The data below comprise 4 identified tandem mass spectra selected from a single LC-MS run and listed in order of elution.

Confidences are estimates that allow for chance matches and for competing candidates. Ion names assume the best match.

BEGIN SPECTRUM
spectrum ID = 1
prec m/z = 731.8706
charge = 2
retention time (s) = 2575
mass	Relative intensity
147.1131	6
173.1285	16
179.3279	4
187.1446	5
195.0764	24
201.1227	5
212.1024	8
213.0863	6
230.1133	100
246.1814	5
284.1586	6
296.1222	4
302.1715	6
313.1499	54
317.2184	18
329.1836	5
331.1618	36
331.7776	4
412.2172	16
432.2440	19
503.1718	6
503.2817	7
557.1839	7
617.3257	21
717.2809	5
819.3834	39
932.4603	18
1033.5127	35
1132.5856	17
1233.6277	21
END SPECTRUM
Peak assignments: y1 147.11; y2 246.18; y3 317.22; y4 432.24; y5 503.28; y6 617.33; y8 819.38; y9 932.46; y10 1033.51; y11 1132.59; y12 1233.63; b2 230.11; b3 331.16; b2-H2O 212.10; b2-NH3 213.09; b3-H2O 313.15; b4-H2O 412.22; TV-CO internal 173.13; TV internal 201.12; TVT-H2O internal 284.16; TVT internal 302.17; QTV internal 329.18
Match: TQTVTISDNAN[Deamidated]AVK
Confidence in the match: 0.98
Intensity explained: 89%; Cleavages seen: 11 of 13

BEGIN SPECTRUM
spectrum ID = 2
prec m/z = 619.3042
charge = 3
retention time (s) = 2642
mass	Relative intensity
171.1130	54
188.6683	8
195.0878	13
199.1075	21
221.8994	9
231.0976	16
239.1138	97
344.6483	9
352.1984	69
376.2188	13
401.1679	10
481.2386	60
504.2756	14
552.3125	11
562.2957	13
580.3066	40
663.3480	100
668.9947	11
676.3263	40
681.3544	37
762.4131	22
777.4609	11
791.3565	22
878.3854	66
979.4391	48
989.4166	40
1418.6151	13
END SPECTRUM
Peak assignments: y3 376.22; y4 504.28; y6 676.33; y7 791.36; y8 878.39; y9 979.44; b2 239.11; b3 352.20; b4 481.24; b5 580.31; b6 681.35; b5-H2O 562.30; b6-H2O 663.35; b7-H2O 762.41; a5 552.31; PT-CO internal 171.11; PT internal 199.11; PTSN[Deamidated] internal 401.17
Match: THIEVTVPTSN[Deamidated]GDQTQK
Confidence in the match: 0.99
Intensity explained: 85%; Cleavages seen: 11 of 16

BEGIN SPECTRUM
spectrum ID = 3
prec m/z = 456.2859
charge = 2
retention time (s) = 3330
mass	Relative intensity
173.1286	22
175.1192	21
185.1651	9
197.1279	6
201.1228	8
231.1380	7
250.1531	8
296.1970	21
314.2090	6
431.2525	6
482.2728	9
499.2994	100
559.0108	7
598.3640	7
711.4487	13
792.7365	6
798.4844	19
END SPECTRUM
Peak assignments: y1 175.12; y4 499.30; y4++ 250.15; y5 598.36; y6 711.45; y7 798.48; b2 201.12; b3 314.21; y4-NH3 482.27; b3-H2O 296.20; a2 173.13; VP internal 197.13
Match: LSLVPVQR
Confidence in the match: 0.99
Intensity explained: 87%; Cleavages seen: 5 of 7

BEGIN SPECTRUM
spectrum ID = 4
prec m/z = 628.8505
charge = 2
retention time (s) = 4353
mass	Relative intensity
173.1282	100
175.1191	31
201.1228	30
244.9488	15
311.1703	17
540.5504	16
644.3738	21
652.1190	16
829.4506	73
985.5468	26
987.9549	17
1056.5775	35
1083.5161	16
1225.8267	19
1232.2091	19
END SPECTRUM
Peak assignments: y1 175.12; y5 644.37; y7 829.45; y9 985.55; y10 1056.58; b2 201.12; b4-H2O 311.17; a2 173.13
Match: SLAGVANQLLDR
Confidence in the match: 0.90
Intensity explained: 74%; Cleavages seen: 5 of 11

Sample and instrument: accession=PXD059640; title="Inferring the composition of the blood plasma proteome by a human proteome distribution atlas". Source organism: Homo sapiens. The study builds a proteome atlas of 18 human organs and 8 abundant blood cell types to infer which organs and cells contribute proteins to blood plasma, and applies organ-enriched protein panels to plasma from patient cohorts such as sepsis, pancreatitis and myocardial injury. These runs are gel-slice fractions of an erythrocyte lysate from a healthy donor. Proteins were subjected to digestion with trypsin. Tandem mass spectra were obtained on Q Exactive by means of HCD fragmentation.